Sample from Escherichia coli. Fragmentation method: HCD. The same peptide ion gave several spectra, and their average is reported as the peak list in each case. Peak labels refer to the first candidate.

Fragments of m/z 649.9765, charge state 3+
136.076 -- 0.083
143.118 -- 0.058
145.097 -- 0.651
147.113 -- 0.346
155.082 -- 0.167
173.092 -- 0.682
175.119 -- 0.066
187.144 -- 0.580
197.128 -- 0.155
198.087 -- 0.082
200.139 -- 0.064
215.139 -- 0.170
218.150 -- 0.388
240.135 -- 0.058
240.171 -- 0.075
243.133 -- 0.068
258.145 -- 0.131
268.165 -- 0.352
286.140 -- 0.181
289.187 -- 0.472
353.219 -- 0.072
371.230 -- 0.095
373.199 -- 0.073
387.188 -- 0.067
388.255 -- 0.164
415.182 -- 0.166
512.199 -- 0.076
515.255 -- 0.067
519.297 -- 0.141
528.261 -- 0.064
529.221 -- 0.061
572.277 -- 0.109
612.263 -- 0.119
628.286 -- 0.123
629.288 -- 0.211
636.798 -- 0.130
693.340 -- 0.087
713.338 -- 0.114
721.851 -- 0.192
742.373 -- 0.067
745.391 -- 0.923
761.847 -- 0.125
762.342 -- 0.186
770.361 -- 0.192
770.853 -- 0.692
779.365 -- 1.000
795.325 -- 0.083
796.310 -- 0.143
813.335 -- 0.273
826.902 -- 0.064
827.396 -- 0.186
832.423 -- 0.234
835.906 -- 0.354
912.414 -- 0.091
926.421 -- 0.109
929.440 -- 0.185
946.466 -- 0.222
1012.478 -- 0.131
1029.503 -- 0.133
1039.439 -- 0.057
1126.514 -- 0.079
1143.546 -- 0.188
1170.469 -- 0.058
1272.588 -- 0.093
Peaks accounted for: y3²⁺ at 145.097, y1 at 147.113, b2-H2O at 155.082, b2 at 173.092, y2-H2O at 200.139, y2 at 218.150, b3-H2O at 268.165, internal IDG at 286.140, y3 at 289.187, y4-NH3 at 371.230, y7²⁺ at 373.199, internal TIDG at 387.188, y4 at 388.255, internal DGLE at 415.182, y5 at 519.297, y7 at 745.391, y8 at 832.423, y9-NH3 at 929.440, y9 at 946.466
Putative peptide: ATIDGLENM(+57.02)NSPEMVAAK (prob. 0.75) / ATID(+57.02)GLENMNSPEMVAAK (prob. 0.15) / ATIDGLE(+57.02)NMNSPEMVAAK (prob. 0.05)
The doubt is over which residue is modified.
Protein match: Small ribosomal subunit protein uS5 (rpsE, P0A7W1) | Organism: Escherichia coli